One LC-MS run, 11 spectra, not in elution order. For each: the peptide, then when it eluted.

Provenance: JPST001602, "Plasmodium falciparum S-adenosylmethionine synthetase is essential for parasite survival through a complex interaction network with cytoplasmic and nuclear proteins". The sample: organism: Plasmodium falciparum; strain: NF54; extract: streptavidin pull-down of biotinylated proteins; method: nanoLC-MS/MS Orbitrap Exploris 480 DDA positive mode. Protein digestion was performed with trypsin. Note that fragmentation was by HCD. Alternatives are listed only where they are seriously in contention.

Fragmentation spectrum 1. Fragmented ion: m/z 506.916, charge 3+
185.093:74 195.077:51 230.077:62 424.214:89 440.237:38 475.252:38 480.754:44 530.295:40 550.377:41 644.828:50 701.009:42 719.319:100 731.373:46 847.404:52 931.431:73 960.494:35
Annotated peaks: {"y4": 475.252, "y6": 719.319, "y7": 847.404, "y7^2": 424.214, "y8": 960.494, "y8^2": 480.754, "y9^2": 530.295, "y11^2": 644.828, "int. DN": 230.077}
Plausible peptides:
- ETDNVIKDEDNVK [near certain, 99%]
Eluted at 17.3 min

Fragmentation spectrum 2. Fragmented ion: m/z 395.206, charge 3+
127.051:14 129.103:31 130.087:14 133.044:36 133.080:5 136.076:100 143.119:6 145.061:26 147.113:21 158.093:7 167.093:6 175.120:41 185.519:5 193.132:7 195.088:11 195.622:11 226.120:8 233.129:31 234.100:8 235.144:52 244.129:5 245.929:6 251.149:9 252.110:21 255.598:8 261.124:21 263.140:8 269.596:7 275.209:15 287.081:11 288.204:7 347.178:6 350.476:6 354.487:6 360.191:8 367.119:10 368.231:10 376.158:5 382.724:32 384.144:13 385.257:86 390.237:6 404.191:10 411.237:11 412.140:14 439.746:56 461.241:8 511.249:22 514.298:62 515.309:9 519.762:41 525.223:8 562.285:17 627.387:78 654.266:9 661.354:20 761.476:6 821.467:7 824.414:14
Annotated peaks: {"y1": 147.113, "y2": 275.209, "y3": 390.237, "y3^2": 195.622, "y5": 562.285, "y6": 661.354, "y7": 824.414, "y8^2": 461.241, "b2": 263.140, "b3": 360.191, "y1-18": 129.103, "y1-17": 130.087, "y4-18^2": 244.129, "a2": 235.144, "immonium Y": 136.076}
Plausible peptides:
- YVPYVGDDKK [near certain, 99%]
Looks chimeric with: GSC(cam)GGHLEPLR, 3+, precursor 394.86. Ions: b2 145.061, y1 175.120, y2 288.204, y3 385.257, y4 514.298, y5 627.387, y7 821.467
Eluted at 19.3 min

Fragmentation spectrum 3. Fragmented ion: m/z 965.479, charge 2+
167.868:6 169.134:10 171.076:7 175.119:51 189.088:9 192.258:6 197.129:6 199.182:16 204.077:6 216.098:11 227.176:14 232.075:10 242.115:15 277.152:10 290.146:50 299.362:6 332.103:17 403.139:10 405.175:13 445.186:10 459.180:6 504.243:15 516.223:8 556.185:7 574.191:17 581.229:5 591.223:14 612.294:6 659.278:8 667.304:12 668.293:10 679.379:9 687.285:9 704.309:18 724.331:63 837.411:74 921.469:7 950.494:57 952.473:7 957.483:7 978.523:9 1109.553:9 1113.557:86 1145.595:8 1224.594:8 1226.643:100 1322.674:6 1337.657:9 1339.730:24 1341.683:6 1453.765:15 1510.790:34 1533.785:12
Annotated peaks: {"y1": 175.119, "y2": 290.146, "y3": 405.175, "y4": 504.243, "y5": 667.304, "y6": 724.331, "y7": 837.411, "y8": 950.494, "y9": 1113.557, "y10": 1226.643, "y11": 1339.730, "y12": 1453.765, "y13": 1510.790, "b2": 189.088, "b6": 591.223, "b7": 704.309, "b2-18": 171.076, "b3-18": 242.115, "b6-17": 574.191, "b7-17": 687.285, "int. IL-28": 199.182, "int. IL": 227.176, "int. AC(cam)": 232.075, "int. C(cam)GN": 332.103, "int. AC(cam)GN": 403.139, "int. C(cam)GNI": 445.186}
Plausible peptides:
- STAC(cam)GNILYILGYVDDR [near certain, 99%]
Eluted at 43.2 min

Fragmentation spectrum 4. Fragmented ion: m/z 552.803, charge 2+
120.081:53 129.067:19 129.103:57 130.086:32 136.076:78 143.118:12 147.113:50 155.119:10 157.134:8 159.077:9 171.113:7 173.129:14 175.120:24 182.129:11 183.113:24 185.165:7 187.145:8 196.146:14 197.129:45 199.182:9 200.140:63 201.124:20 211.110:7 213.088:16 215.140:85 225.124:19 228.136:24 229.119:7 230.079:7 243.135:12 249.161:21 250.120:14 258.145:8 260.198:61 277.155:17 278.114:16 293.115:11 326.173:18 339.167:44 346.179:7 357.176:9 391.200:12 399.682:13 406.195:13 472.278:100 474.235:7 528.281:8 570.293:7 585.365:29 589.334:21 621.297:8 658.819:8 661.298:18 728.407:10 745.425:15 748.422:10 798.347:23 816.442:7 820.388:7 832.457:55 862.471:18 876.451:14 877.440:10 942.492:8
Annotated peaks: {"y1": 147.113, "y2": 260.198, "y4": 472.278, "y5": 585.365, "y6": 748.422, "y7": 862.471, "b2": 243.135, "b3": 357.176, "y1-18": 129.103, "y1-17": 130.086, "b2-18": 225.124, "b3-18": 339.167, "a2": 215.140, "int. IPD": 326.173, "int. INY": 391.200, "immonium Y": 136.076}
Plausible peptides:
- EINYIPDIK [near certain, 99%]
Eluted at 29.7 min

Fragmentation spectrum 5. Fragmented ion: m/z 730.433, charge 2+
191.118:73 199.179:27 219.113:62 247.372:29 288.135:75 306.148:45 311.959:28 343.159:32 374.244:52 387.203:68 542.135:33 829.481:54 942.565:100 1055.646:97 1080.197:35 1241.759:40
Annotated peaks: {"y3": 374.244, "y7": 829.481, "y8": 942.565, "y9": 1055.646, "y11": 1241.759, "b2": 219.113, "b3": 306.148, "b3-18": 288.135, "b4-18": 387.203, "a2": 191.118}
Plausible peptides:
- AFSVIIDNLLNLK [near certain, 99%]
Eluted at 46.4 min

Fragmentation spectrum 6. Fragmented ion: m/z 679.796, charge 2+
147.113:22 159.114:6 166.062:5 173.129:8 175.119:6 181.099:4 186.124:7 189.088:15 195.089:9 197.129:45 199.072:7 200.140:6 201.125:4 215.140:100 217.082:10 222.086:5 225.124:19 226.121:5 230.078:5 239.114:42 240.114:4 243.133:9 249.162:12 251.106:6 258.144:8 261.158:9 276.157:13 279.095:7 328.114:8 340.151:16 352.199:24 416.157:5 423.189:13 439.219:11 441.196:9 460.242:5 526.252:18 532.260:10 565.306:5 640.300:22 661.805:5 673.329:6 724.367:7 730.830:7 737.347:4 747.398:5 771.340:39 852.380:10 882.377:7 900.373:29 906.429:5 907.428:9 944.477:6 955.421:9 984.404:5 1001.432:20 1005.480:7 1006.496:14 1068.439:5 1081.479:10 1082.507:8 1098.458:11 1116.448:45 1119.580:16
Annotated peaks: {"y1": 147.113, "y2": 276.157, "y3": 439.219, "y4": 526.252, "y5": 640.300, "y6": 771.340, "y7": 900.373, "y8": 1001.432, "y9": 1116.448, "b2": 243.133, "y2-18": 258.144, "y7-18": 882.377, "y8-17": 984.404, "y9-18": 1098.458, "b2-18": 225.124, "b3-18": 340.151, "b4-18": 441.196, "a2": 215.140, "int. DT-28": 189.088, "int. DT-18": 199.072, "int. DT": 217.082}
Plausible peptides:
- EIDTEMNSYEK [near certain, 99%]
Eluted at 20.3 min

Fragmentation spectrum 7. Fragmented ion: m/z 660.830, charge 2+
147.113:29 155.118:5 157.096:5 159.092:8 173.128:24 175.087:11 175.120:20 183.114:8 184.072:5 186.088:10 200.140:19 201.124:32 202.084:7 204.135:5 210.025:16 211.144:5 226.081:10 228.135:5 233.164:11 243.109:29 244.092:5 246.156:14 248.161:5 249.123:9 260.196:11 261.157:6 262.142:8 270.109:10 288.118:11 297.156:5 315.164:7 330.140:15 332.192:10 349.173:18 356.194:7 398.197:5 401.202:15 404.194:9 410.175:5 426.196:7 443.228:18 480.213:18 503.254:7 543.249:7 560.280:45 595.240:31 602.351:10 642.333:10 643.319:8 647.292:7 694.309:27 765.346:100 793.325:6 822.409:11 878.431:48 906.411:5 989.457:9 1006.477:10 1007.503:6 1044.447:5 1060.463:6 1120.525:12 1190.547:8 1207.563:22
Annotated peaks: {"y1": 147.113, "y2": 262.142, "y3": 349.173, "y4": 480.213, "y5": 595.240, "y6": 694.309, "y7": 765.346, "y8": 878.431, "y10": 1120.525, "y11": 1207.563, "b2": 201.124, "b3": 315.164, "b4": 443.228, "y9-17": 989.457, "y11-17": 1190.547, "b2-18": 183.114, "b3-18": 297.156, "b4-17": 426.196, "a2": 173.128, "int. SN-18": 184.072, "int. SN": 202.084, "int. NQ": 243.109, "int. SNQ": 330.140, "int. NQI": 356.194}
Plausible peptides:
- ISNQIAVDMSDK [near certain, 99%]
Eluted at 23.6 min

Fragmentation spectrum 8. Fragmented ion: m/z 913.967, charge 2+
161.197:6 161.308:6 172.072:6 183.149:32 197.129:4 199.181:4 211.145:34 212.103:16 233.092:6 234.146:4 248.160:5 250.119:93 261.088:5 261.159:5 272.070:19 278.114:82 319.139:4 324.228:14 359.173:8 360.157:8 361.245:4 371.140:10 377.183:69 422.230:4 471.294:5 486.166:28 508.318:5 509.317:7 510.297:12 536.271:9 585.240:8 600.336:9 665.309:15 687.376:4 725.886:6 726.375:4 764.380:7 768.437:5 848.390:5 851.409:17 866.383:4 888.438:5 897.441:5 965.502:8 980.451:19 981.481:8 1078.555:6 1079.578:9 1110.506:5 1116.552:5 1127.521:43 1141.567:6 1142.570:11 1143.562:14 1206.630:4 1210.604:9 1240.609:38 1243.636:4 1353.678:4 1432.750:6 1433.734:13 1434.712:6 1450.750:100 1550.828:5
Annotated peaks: {"y2": 234.146, "y4": 422.230, "y5": 536.271, "y6": 665.309, "y7": 764.380, "y8": 851.409, "y9": 980.451, "y10": 1127.521, "y11": 1240.609, "y12": 1353.678, "y13": 1450.750, "y13^2": 725.886, "b2": 278.114, "b3": 377.183, "y10-17": 1110.506, "y13-18": 1432.750, "y13-17": 1433.734, "b2-17": 261.088, "b3-18": 359.173, "b3-17": 360.157, "a2": 250.119, "int. PI-28": 183.149, "int. VP": 197.129, "int. PI": 211.145, "int. IF": 261.159, "int. PII": 324.228, "int. PIIFE": 600.336, "int. PIIFES": 687.376}
Plausible peptides:
- NYVPIIFESVENSTSK [near certain, 99%]
Eluted at 37.0 min

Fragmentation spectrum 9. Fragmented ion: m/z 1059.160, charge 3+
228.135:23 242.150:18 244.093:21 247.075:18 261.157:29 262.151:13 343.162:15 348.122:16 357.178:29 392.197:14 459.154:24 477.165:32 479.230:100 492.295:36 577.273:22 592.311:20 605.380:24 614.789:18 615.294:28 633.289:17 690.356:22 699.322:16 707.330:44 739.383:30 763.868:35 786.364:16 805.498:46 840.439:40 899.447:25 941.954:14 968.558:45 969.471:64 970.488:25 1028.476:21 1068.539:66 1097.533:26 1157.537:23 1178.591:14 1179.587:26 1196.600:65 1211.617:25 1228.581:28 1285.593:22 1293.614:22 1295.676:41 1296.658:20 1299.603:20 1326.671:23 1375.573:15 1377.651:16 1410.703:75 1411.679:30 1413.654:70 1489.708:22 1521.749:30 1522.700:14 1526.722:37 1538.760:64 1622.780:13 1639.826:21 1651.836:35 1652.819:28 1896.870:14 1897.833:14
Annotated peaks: {"y4": 492.295, "y5": 605.380, "y7": 805.498, "y8": 968.558, "y11": 1326.671, "y12": 1489.708, "y15": 1896.870, "y21^2": 1293.614, "y25^2": 1522.700, "b2": 247.075, "b3": 348.122, "b4": 477.165, "b13^2": 786.364, "b4-18": 459.154}
Plausible peptides:
- MDTEIPIDHNIYEDYDNEYSLLGFLR [near certain, 99%]
Looks chimeric with: IKEEDGNIEEAANILQDVQVETFISMNK, 3+, precursor 1059.86. Ions: y2 261.157, y3 392.197, y4 479.230, y5 592.311, y6 739.383, b8 899.447, y8 969.471, y9 1068.539, b10 1157.537, y10 1196.600, y11 1295.676, b12 1299.603, y12 1410.703, b13 1413.654, y13 1538.760, b15 1639.826, y14 1651.836
Eluted at 44.1 min

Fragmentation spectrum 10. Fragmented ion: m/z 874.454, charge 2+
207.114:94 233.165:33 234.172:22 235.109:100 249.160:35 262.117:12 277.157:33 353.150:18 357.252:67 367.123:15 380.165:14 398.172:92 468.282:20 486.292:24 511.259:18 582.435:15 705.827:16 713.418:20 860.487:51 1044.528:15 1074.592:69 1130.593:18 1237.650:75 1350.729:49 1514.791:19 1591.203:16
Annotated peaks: {"y3": 357.252, "y4": 486.292, "y6": 713.418, "y7": 860.487, "y9": 1074.592, "y10": 1237.650, "y11": 1350.729, "b2": 235.109, "b3": 398.172, "b4": 511.259, "y4-18": 468.282, "b3-18": 380.165, "a2": 207.114, "int. YL-28": 249.160, "int. FN": 262.117, "int. YL": 277.157}
Plausible peptides:
- SFYLYDVFNIEPIK [near certain, 99%]
Eluted at 45.3 min

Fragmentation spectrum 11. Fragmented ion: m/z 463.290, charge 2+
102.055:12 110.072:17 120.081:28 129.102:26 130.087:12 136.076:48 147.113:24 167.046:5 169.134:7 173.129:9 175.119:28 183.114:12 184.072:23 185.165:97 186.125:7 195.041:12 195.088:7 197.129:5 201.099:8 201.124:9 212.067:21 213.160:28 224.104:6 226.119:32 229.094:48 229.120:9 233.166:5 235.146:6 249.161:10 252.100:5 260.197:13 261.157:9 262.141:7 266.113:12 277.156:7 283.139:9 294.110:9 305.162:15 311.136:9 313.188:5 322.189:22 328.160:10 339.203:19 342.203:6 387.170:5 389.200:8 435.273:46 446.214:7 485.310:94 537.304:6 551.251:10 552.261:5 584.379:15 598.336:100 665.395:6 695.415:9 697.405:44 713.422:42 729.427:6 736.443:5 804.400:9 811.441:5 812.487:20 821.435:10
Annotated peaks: {"y1": 147.113, "y2": 260.197, "y4": 485.310, "y5": 584.379, "y6": 713.422, "y7": 812.487, "b2": 213.160, "b3": 342.203, "y1-18": 129.102, "y1-17": 130.087, "y6-18": 695.415, "a2": 185.165, "int. PQI": 339.203, "immonium E": 102.055}
Plausible peptides:
- IVEVPQIK [near certain, 99%]
Eluted at 26.2 min